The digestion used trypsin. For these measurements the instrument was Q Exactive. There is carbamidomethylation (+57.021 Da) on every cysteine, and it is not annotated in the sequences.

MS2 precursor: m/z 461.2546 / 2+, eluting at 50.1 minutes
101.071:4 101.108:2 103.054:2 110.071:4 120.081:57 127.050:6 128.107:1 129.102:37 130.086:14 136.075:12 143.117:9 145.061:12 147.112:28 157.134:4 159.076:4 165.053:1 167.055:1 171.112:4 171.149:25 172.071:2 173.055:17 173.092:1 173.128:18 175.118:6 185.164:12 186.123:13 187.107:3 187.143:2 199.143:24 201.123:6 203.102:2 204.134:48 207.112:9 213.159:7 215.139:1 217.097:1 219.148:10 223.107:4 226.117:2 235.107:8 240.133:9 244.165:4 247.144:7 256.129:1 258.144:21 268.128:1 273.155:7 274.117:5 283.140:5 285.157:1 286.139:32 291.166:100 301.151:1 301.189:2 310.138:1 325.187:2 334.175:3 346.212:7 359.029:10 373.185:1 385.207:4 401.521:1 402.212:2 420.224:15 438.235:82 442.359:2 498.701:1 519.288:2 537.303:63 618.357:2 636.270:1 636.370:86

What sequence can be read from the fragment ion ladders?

The precursor ion at m/z 461.2546 carries charge 2+, so its neutral mass is 920.495 Da.

Start at 19.018 (water plus a proton) and follow the y series from the C-terminus:
y1 147.112: +128.094 = K
y2 204.134: +57.022 = G
y3 291.166: +87.032 = S
y4 438.235: +147.069 = F
y5 537.303: +99.068 = V
y6 636.370: +99.067 = V
Subtract the last y ion from the whole peptide (MH+): 285.13 = a gap that fits E + R, or V + W (order open)

b series | from N-terminus | start H+ (1.007):
b2 173.055: +172.048 = a gap that fits D + G (order open)
b3 286.139: +113.084 = L/I
b4 385.207: +99.068 = V

The steps fix <172.048>LVVFSGK, where a mass stands for residues that they leave open. Any L could be I.

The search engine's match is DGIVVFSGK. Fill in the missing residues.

172.048: DG, 172.048 by calculation
Its calculated mass is 920.497 Da, and the precursor gives 920.495.

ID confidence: 99%
Marked peaks: 291.166 = y(3); 636.370 = y(6); 438.235 = y(4); 537.303 = y(5); 120.081 = imm F; 204.134 = y(2); 129.102 = y(1)-H2O; 286.139 = b(3); 147.112 = y(1); 171.149 = int(VV-CO); 199.143 = int(VV); 258.144 = a(3); 173.055 = b(2); 420.224 = y(4)-H2O; 130.086 = y(1)-NH3; 186.123 = y(2)-H2O; 145.061 = a(2); 185.164 = int(IV-CO); 219.148 = int(VF-CO); 143.117 = int(GI-CO); 207.112 = int(FS-CO); 235.107 = int(FS); 247.144 = int(VF); 273.155 = y(3)-H2O; 346.212 = int(VVF); 213.159 = int(IV); 385.207 = b(4); 171.112 = int(GI); 187.107 = y(2)-NH3; 334.175 = int(VFS); 519.288 = y(5)-H2O; 618.357 = y(6)-H2O; 101.108 = imm K; 268.128 = b(3)-H2O; 217.097 = int(FS-H2O)